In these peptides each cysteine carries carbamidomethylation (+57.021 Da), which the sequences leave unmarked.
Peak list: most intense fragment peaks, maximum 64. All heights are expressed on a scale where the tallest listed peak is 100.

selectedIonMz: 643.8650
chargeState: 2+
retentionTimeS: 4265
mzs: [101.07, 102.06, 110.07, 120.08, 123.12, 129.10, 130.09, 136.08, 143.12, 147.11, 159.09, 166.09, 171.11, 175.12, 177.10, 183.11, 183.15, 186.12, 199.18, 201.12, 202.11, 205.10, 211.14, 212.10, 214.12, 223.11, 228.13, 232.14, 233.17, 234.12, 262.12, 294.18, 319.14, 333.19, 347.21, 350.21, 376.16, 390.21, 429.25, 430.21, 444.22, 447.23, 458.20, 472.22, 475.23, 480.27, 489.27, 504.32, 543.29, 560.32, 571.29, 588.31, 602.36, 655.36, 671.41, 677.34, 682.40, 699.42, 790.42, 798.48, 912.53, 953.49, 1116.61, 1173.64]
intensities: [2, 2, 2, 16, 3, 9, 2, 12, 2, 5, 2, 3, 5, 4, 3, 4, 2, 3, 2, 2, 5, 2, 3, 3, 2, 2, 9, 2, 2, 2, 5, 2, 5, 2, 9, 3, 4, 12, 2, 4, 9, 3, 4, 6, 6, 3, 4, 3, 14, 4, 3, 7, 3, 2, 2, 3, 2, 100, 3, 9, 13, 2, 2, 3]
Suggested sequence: LGGFNVPLVGTGR
Conf.: 0.99
PTMs: none
Calculated mass: 1285.7143 Da
Precursor mass error: +0.9 ppm
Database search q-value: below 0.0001
Species: Ectocarpus siliculosus
Precursor neutral mass: 1285.715 Da
Assignments: 175.12: y1 | 232.14: y2 | 333.19: y3 | 390.21: y4 | 602.36: y6 | 699.42: y7 | 350.21: y7++ | 798.48: y8 | 912.53: y9 | 1116.61: y11 | 1173.64: y12 | 171.11: b2 | 228.13: b3 | 588.31: b6 | 682.40: y7-NH3 | 472.22: b5-NH3 | 571.29: b6-NH3 | 143.12: a2 | 560.32: a6 | 177.10: internal GF-CO | 183.15: internal PL-CO | 186.12: internal NV-CO | 205.10: internal GF | 211.14: internal PL | 214.12: internal NV | 234.12: internal FN-CO | 262.12: internal FN | 319.14: internal GFN | 376.16: internal GGFN | 120.08: immonium F

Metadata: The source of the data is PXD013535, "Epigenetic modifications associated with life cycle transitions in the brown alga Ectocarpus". The sample is from Ectocarpus siliculosus. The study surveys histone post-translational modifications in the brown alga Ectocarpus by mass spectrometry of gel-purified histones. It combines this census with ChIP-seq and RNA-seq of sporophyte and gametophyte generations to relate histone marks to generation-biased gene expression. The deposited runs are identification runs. Sample conditions: strain: Ec32; material: histones from isolated nuclei; extract: acid-extracted histones, SDS-PAGE gel band, protease digest. Peptides were produced with trypsin as the protease. Measured on Q Exactive HF-X (HCD).